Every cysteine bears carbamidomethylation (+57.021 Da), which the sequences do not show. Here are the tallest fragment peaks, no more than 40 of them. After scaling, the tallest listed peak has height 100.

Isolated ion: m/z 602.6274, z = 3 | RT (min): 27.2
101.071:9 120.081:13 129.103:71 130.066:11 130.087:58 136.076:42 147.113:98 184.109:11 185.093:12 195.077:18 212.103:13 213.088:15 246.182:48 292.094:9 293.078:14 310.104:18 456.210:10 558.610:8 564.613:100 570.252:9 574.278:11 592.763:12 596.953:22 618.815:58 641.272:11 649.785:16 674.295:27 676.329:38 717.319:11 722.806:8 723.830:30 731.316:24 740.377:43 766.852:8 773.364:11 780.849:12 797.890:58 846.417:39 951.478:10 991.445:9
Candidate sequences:
#1 NPDKDERPWCYVVK, very strong
PTMs: only the fixed ones
Chemical formula: C80H120N22O24S
Monoisotopic mass: 1804.8567 Da
Intensity explained: 83%
Cleavages seen: 10 of 13
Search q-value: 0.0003
From protein: Hepatocyte growth factor activator serine protease (Hgfac, Q9R098)
Taxon: Mus musculus
Neutral mass: 1804.860 Da
Peak annotations: 147.113: y1; 246.182: y2; 951.478: y7; 618.815: y9 2+; 676.329: y10 2+; 740.377: y11 2+; 797.890: y12 2+; 846.417: y13 2+; 564.613: y13 3+; 212.103: b2; 570.252: b5; 649.785: b10 2+; 731.316: b11 2+; 780.849: b12 2+; 129.103: y1-H2O; 130.087: y1-NH3; 195.077: b2-NH3; 310.104: b3-NH3; 641.272: b10-NH3 2+; 722.806: b11-NH3 2+; 184.109: a2; 596.953: precursor-NH3 3+; 185.093: int. PD-CO; 213.088: int. PD; 456.210: int. PDKD; 136.076: Imm-Y

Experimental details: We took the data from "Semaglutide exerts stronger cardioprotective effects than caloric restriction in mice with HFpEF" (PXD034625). Organism: Mus musculus. The sample: material: blood plasma. The peptides result from digestion with trypsin. Fragmentation technique: HCD.